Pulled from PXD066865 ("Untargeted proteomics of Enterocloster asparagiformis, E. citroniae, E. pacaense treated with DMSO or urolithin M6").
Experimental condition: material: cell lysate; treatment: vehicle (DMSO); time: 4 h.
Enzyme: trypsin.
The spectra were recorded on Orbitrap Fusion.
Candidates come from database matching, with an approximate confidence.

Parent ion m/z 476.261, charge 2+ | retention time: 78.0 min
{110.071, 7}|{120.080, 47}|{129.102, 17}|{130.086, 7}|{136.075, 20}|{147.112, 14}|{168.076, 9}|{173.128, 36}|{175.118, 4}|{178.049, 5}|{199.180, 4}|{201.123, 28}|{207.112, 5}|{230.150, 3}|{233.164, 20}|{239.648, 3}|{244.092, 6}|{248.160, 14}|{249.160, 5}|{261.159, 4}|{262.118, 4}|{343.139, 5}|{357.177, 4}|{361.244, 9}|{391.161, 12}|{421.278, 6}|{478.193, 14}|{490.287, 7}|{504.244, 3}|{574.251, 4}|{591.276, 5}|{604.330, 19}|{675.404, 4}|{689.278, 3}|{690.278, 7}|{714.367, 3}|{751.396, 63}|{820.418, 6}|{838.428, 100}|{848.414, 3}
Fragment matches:
m/z 120.080: immonium F
m/z 129.102: y1-18
m/z 130.086: y1-17
m/z 147.112: y1
m/z 173.128: a2
m/z 201.123: b2
m/z 230.150: y2-18
m/z 244.092: NE internal
m/z 248.160: y2
m/z 262.118: FN internal
m/z 357.177: NEI internal
m/z 361.244: y3
m/z 391.161: FNE internal
m/z 478.193: SFNE internal
m/z 490.287: y4
m/z 504.244: FNEI internal
m/z 574.251: b5-17
m/z 591.276: b5
m/z 604.330: y5
m/z 751.396: y6
m/z 820.418: y7-18
m/z 838.428: y7
Call: ISFNEITK
ID confidence: 99%
Mods: none
Elemental formula: C43H70N10O14
Theoretical neutral mass: 950.5073 Da
Matched intensity: 78%
Cleavages seen: 7 of 7
Stretches of unproven order: none